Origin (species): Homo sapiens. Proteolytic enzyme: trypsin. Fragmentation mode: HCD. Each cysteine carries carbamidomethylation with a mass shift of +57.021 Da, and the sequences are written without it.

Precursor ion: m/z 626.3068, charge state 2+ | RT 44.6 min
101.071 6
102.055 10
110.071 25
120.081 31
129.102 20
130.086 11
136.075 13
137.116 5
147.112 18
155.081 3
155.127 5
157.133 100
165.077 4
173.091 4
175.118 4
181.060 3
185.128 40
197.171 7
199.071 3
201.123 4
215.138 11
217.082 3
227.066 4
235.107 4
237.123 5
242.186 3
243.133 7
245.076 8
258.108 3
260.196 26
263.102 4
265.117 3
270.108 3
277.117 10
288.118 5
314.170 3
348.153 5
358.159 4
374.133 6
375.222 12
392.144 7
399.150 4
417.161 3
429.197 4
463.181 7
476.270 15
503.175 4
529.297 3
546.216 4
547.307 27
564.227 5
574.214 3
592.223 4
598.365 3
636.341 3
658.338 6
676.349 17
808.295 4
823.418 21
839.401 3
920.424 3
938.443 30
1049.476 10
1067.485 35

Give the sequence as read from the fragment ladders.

The precursor at m/z 626.3068 with charge 2+ has a neutral mass of 1250.599 Da.

y ions, from the C-terminus, starting at water plus a proton (19.018):
y1 147.112: +128.094 = K
y2 260.196: +113.084 = L/I
y3 375.222: +115.026 = D
y4 476.270: +101.048 = T
y5 547.307: +71.037 = A
y6 676.349: +129.042 = E
y7 823.418: +147.069 = F
y8 938.443: +115.025 = D
y9 1067.485: +129.042 = E
End of the y ladder to MH+: 184.12 = possibly A + L/I

Reading from the N-terminal end, the b series starts at a proton (1.007):
b2 185.128: +184.121 = possibly A + L/I
b3 314.170: +129.042 = E
b4 429.197: +115.027 = D

Putting the steps together: [184.121 Da]EDFEATDLK. This is not a full sequence. Read L as L or I.

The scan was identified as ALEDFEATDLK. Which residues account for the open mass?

The gap of 184.121 is AL, calculated 184.121.
Total: 1250.603 Da calculated, 1250.599 Da from the precursor.

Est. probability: 99%
Annotated peaks:
- immonium E, 102.055
- immonium F, 120.081
- y1-H2O, 129.102
- y1-NH3, 130.086
- y1, 147.112
- int. AT-H2O, 155.081
- a2, 157.133
- int. AT, 173.091
- b2, 185.128
- int. TD-H2O, 199.071
- int. LE-CO, 215.138
- int. TD, 217.082
- int. ED-H2O, 227.066
- int. DF-CO, 235.107
- y2-H2O, 242.186
- int. LE, 243.133
- int. ED, 245.076
- y2, 260.196
- int. DF, 263.102
- int. ATD-H2O, 270.108
- int. FE, 277.117
- int. ATD, 288.118
- b3, 314.170
- int. FEA, 348.153
- int. LED, 358.159
- int. EDF-H2O, 374.133
- y3, 375.222
- int. EDF, 392.144
- int. EATD, 417.161
- b4, 429.197
- int. DFEA, 463.181
- y4, 476.270
- y5-H2O, 529.297
- y5, 547.307
- y6-H2O, 658.338
- y6, 676.349
- y7, 823.418
- y8, 938.443
- y9-H2O, 1049.476
- y9, 1067.485